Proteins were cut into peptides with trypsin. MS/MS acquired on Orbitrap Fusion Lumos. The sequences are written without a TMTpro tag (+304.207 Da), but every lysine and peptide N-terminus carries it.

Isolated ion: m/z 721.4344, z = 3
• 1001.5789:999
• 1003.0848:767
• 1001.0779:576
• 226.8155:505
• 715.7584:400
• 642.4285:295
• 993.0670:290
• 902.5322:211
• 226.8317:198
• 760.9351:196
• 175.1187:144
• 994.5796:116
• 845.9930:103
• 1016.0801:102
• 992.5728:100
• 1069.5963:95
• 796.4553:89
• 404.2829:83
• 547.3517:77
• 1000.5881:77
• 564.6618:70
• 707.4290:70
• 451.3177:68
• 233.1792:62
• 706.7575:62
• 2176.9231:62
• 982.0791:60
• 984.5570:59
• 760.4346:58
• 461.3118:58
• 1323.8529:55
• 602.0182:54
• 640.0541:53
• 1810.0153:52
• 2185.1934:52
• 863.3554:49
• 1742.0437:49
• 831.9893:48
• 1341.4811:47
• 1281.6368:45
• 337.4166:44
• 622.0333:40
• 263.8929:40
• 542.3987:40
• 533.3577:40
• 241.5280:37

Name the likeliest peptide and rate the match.
1. REAKPTNDAVLIAR (confidence 99%)

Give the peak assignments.
y1	175.1187
b1	461.3118
b4 2+	547.3517
y6	642.4285
precursor-NH3 3+	715.7584
b8 2+	760.9351
b9 2+	796.4553
b10 2+	845.9930
b11 2+	902.5322
y10	1069.5963

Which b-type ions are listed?
b1, b4, b8, b9, b10 and b11.